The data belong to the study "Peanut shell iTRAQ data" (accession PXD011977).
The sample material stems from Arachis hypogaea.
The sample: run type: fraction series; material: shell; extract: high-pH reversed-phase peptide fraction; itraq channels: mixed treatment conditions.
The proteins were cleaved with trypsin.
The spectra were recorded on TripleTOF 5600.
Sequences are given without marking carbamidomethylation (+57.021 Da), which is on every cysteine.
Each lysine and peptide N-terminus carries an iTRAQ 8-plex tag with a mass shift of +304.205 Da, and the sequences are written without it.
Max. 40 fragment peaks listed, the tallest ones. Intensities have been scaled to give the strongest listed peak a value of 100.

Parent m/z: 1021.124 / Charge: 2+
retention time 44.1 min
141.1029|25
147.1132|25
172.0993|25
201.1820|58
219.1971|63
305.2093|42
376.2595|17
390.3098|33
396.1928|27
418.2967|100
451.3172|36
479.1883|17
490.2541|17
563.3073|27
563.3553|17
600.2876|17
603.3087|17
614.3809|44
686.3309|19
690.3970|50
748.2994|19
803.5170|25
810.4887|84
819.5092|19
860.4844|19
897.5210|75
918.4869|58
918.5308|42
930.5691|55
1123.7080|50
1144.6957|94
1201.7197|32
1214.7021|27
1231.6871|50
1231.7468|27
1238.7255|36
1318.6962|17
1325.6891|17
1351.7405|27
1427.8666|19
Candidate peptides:
1) LGSQLDILSPVKY [firm]
Mods: only the fixed ones
Elemental formula: C80[13C]14H157N21[15N]2O26
Backbone bonds with an ion: 8 of 12
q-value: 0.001
From protein: 60S ribosomal protein (Ahy_B02g060505, A0A445AIM2)
Protein's organism: Arachis hypogaea
Order not shown by the fragments: G2-Q4, P10-V11
Peaks accounted for: y2 (614.38); y4 (810.49); y5 (897.52); y7 (1123.71); y8 (1238.73); b1 (418.30); b4 (690.40); b6 (918.53); b8 (1144.70); b11 (1427.87); b12(2+) (930.57); b9-17 (1214.70)